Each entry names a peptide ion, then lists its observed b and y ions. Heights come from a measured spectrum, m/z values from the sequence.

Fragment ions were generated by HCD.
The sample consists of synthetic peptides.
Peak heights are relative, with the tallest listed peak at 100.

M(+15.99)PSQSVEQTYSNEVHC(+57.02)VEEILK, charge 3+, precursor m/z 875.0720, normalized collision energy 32
-----
147.113(70.9%) [y1]
245.095(83.8%) [b2]
260.197(71.5%) [y2]
332.127(18.0%) [b3]
373.281(25.1%) [y3]
460.186(18.4%) [b4]
502.324(22.2%) [y4]
514.266(38.8%) [y8^2]
547.218(12.7%) [b5]
563.800(18.2%) [y9^2]
631.366(17.0%) [y5]
646.286(9.8%) [b6]
685.343(13.2%) [y11^2]
728.859(38.8%) [y12^2]
730.435(19.6%) [y6]
775.329(11.7%) [b7]
810.390(31.1%) [y13^2]
860.914(34.7%) [y14^2]
890.465(65.1%) [y7]
903.388(8.8%) [b8]
924.943(21.6%) [y15^2]
989.465(48.6%) [y16^2]
996.925(5.0%) [b17^2]
1004.435(10.5%) [b9]
1027.524(100.0%) [y8]
1038.999(32.7%) [y17^2]
1061.446(6.7%) [b18^2]
1082.515(43.2%) [y18^2]
1125.968(8.2%) [b19^2]
1126.593(30.2%) [y9]
1146.544(10.0%) [y19^2]
1190.060(19.1%) [y20^2]
1238.587(10.8%) [y21^2]
1255.635(10.4%) [y10]
1369.678(21.5%) [y11]
1456.710(34.6%) [y12]
1619.773(14.4%) [y13]
1720.821(12.8%) [y14]
-----

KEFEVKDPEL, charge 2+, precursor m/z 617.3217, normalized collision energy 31
-----
132.102(14.5%) [y1]
258.145(23.2%) [b2]
261.145(7.8%) [y2]
358.197(100.0%) [y3]
405.213(13.5%) [b3]
438.727(9.4%) [b7^2]
473.224(24.3%) [y4]
487.253(14.7%) [b8^2]
534.256(17.5%) [b4]
551.774(49.6%) [b9^2]
601.319(51.4%) [y5]
633.324(37.1%) [b5]
700.388(25.7%) [y6]
761.419(20.7%) [b6]
829.430(13.0%) [y7]
876.446(58.4%) [b7]
973.499(3.4%) [b8]
976.499(39.4%) [y8]
1102.542(9.2%) [b9]
1105.541(21.3%) [y9]
-----

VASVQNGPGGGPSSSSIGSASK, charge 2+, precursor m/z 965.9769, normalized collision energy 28
-----
147.113(10.6%) [y1]
171.113(15.3%) [b2]
234.145(34.9%) [y2]
258.145(32.4%) [b3]
305.182(28.1%) [y3]
357.213(17.1%) [b4]
392.214(18.6%) [y4]
449.235(100.0%) [y5]
485.272(18.6%) [b5]
562.320(22.4%) [y6]
599.315(16.8%) [b6]
638.312(24.2%) [y15^2]
649.352(23.8%) [y7]
656.336(25.9%) [b7]
666.823(14.9%) [y16^2]
723.845(8.7%) [y17^2]
736.384(31.6%) [y8]
787.874(25.1%) [y18^2]
810.410(3.4%) [b9]
823.416(17.8%) [y9]
837.408(10.3%) [y19^2]
867.432(8.7%) [b10]
880.924(6.5%) [y20^2]
910.448(3.4%) [y10]
924.453(9.5%) [b11]
1007.500(48.9%) [y11]
1064.522(48.0%) [y12]
1121.543(28.0%) [y13]
1178.565(15.9%) [y14]
1275.618(85.7%) [y15]
1332.639(81.7%) [y16]
1446.682(48.5%) [y17]
1482.718(4.5%) [b17]
1574.740(15.1%) [y18]
-----

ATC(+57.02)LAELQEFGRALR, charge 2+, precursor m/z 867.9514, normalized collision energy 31
-----
173.092(5.9%) [b2]
175.119(100.0%) [y1]
288.203(10.5%) [y2]
333.123(45.6%) [b3]
359.240(21.6%) [y3]
446.207(21.9%) [b4]
488.770(4.0%) [y8^2]
515.341(3.2%) [y4]
517.244(20.8%) [b5]
545.312(72.4%) [y9^2]
572.363(7.3%) [y5]
609.833(8.6%) [y10^2]
645.352(14.3%) [y11^2]
646.286(20.3%) [b6]
688.835(7.7%) [b12^2]
701.894(16.6%) [y12^2]
719.431(34.9%) [y6]
724.354(3.7%) [b13^2]
759.371(11.6%) [b7]
781.909(27.1%) [y13^2]
832.433(20.2%) [y14^2]
848.474(11.4%) [y7]
887.429(7.5%) [b8]
976.532(13.0%) [y8]
1016.472(10.2%) [b9]
1089.616(11.2%) [y9]
1218.659(11.1%) [y10]
1289.696(12.4%) [y11]
1376.663(9.9%) [b12]
1402.780(2.5%) [y12]
1447.700(8.7%) [b13]
1560.784(38.1%) [b14]
-----

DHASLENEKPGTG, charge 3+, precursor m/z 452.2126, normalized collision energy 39
-----
177.087(13.9%) [y2]
234.108(3.0%) [y3]
253.093(100.0%) [b2]
324.130(81.5%) [b3]
331.161(59.5%) [y4]
411.162(72.7%) [b4]
524.246(14.7%) [b5]
588.299(6.0%) [y6]
653.289(6.5%) [b6]
702.342(6.2%) [y7]
767.332(1.8%) [b7]
896.374(2.6%) [b8]
-----

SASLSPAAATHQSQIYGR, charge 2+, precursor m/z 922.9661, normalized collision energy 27
-----
232.140(7.1%) [y2]
246.108(9.7%) [b3]
359.193(7.2%) [b4]
395.204(9.7%) [y3]
446.225(12.2%) [b5]
508.288(2.9%) [y4]
543.277(3.1%) [b6]
614.314(2.6%) [b7]
616.313(3.6%) [y11^2]
685.352(3.0%) [b8]
700.357(100.0%) [y13^2]
723.378(10.4%) [y6]
743.873(51.1%) [y14^2]
756.389(4.5%) [b9]
800.416(11.9%) [y15^2]
843.932(20.4%) [y16^2]
851.437(9.4%) [y7]
857.436(4.0%) [b10]
988.496(18.3%) [y8]
994.495(4.3%) [b11]
1089.544(19.1%) [y9]
1122.554(4.3%) [b12]
1160.581(24.1%) [y10]
1231.618(11.3%) [y11]
1302.655(7.7%) [y12]
1337.644(3.0%) [b14]
1399.708(68.9%) [y13]
1450.729(5.5%) [b15]
1486.740(16.8%) [y14]
-----

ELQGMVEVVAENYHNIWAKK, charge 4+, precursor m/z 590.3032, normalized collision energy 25
-----
147.113(4.1%) [y1]
243.134(4.0%) [b2]
275.208(1.4%) [y2]
346.245(1.4%) [y3]
371.193(2.0%) [b3]
428.214(2.3%) [b4]
448.759(1.4%) [y7^2]
458.570(3.4%) [y11^3]
491.593(15.6%) [y12^3]
524.616(4.9%) [y13^3]
530.290(2.4%) [y8^2]
532.324(1.8%) [y4]
559.254(15.1%) [b5]
587.312(9.6%) [y9^2]
600.653(7.3%) [y15^3]
651.833(24.1%) [y10^2]
658.323(7.7%) [b6]
663.340(6.1%) [y17^3]
687.352(100.0%) [y11^2]
706.026(5.4%) [y18^3]
736.886(93.9%) [y12^2]
743.721(0.9%) [y19^3]
786.420(50.2%) [y13^2]
787.365(15.6%) [b7]
850.941(31.5%) [y14^2]
886.434(11.7%) [b8]
896.510(1.9%) [y7]
900.476(9.3%) [y15^2]
994.507(1.3%) [y17^2]
1173.616(1.0%) [y9]
-----